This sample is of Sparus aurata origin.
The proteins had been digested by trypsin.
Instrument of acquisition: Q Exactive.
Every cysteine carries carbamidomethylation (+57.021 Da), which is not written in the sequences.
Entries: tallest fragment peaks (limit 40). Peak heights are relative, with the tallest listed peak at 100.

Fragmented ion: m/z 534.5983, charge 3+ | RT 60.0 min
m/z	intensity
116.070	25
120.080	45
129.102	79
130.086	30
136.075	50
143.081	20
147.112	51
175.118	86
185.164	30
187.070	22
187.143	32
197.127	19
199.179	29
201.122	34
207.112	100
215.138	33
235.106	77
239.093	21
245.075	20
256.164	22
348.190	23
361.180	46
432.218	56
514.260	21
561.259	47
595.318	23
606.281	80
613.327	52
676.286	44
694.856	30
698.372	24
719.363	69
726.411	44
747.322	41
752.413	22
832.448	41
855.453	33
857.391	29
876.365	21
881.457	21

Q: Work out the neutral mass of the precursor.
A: 1600.773 Da, obtained as 3 × (m/z − 1.00728).

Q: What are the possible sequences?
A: EIRDVLEADEAGER
Reliability: very high, 99%

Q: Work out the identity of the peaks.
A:
y1 175.118
y3 361.180
y4 432.218
y5 561.259
y6 676.286
y7 747.322
y8 876.365
b4 514.260
b5 613.327
b6 726.411
b7 855.453
b5-H2O 595.318
a2 215.138

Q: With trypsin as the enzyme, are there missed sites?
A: It contains 1, located after R3.

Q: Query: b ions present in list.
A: b4, b5, b6 and b7.

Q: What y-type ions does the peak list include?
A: y1, y3, y4, y5, y6, y7 and y8.

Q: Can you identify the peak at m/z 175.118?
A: The peak at m/z 175.118 is the ion y1, which here means the last residue (R), charge 1+.